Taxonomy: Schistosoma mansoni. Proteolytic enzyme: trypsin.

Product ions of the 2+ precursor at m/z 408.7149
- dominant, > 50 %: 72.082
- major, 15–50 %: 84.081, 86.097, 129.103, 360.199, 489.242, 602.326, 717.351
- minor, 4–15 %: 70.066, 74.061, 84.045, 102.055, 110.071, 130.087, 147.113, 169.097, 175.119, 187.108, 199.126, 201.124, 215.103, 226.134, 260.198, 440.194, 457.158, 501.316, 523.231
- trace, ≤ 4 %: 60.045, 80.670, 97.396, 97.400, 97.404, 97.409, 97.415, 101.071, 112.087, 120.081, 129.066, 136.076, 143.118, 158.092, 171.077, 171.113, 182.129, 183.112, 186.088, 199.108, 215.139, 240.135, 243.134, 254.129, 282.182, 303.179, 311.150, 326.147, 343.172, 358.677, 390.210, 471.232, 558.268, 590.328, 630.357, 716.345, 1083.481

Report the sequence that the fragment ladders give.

A precursor at m/z 408.7149 with charge 2+ means a neutral mass of 815.415 Da.

Reading from the C-terminal end, the y series starts at water plus a proton (19.018):
y1 175.119: +156.101 = R
y2 303.179: +128.060 = Q
y3 360.199: +57.020 = G
y4 489.242: +129.043 = E
y5 602.326: +113.084 = L/I
y6 717.351: +115.025 = D
From the last y ion to the intact peptide (MH+): 99.07 = V

Answer: the peptide is VDLEGQR, with calculated mass 815.414 Da. Note that the steps do not separate L from I.

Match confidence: almost certain, 99%
Peak annotations:
| m/z | ion |
|---|---|
| 72.082 | Imm-V |
| 84.045 | Imm-E-H2O |
| 86.097 | Imm-L/I |
| 101.071 | Imm-Q |
| 102.055 | Imm-E |
| 112.087 | Imm-R-NH3 |
| 158.092 | y1-NH3 |
| 175.119 | y1 |
| 186.088 | internal-GQ |
| 187.108 | a2 |
| 215.103 | b2 |
| 215.139 | internal-LE-CO |
| 243.134 | internal-LE |
| 303.179 | y2 |
| 343.172 | y3-NH3 |
| 360.199 | y3 |
| 471.232 | y4-H2O |
| 489.242 | y4 |
| 602.326 | y5 |
| 717.351 | y6 |